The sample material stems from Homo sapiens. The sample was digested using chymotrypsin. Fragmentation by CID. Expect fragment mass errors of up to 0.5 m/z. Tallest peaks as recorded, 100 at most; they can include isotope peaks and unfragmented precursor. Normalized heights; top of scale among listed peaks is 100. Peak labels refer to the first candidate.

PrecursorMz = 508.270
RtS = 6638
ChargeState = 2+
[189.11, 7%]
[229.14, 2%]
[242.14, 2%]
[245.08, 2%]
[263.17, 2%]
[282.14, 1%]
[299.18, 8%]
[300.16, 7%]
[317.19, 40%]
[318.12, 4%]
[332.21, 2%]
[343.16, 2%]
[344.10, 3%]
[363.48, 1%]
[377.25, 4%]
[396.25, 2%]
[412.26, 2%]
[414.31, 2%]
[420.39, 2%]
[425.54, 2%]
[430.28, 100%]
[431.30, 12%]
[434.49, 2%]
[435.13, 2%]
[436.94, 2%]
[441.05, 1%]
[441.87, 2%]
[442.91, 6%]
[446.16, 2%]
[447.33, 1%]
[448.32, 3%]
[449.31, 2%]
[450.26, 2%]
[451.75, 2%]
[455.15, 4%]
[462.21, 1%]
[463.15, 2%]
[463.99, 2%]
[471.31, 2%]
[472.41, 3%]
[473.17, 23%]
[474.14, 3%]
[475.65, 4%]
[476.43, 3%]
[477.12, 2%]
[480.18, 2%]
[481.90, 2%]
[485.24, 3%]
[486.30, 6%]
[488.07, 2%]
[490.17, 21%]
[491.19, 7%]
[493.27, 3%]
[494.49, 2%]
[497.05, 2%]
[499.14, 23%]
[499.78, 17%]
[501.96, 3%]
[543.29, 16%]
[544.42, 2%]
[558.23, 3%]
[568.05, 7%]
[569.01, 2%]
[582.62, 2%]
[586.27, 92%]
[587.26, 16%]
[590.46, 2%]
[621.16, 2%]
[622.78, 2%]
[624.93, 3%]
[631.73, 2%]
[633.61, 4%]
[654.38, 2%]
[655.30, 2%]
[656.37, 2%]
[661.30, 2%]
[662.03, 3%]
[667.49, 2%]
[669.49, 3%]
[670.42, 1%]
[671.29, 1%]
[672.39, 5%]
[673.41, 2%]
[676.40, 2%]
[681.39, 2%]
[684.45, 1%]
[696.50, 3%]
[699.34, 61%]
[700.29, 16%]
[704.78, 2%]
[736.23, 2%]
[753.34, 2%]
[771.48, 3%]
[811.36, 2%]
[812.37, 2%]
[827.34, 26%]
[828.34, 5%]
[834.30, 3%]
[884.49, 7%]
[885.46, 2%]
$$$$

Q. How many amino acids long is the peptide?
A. The peptide has 9 residues.

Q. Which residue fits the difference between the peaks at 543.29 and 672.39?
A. The interval measures 129.10 and matches glutamate (E), residue mass 129.04.

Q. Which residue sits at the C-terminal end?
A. L/I, that is, leucine or isoleucine.

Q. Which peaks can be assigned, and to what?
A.
mz,ion
189.11,y2+
317.19,y3+
430.28,y4+
543.29,y5+
672.39,y6+
771.48,y7+
245.08,b2+
344.10,b3+
473.17,b4+
586.27,b5+
699.34,b6+
827.34,b7+
884.49,b8+
299.18,y3-H2O+
455.15,b4-H2O+
558.23,a5+
499.14,p-H2O++
431.30,y4+ 13C
474.14,b4+ 13C
544.42,y5+ 13C
587.26,b5+ 13C
673.41,y6+ 13C
700.29,b6+ 13C
828.34,b7+ 13C
885.46,b8+ 13C

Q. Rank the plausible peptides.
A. DEVEIIQGL (0.99)

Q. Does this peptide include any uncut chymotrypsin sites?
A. No missed sites.

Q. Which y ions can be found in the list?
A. y2, y3, y4, y5, y6 and y7.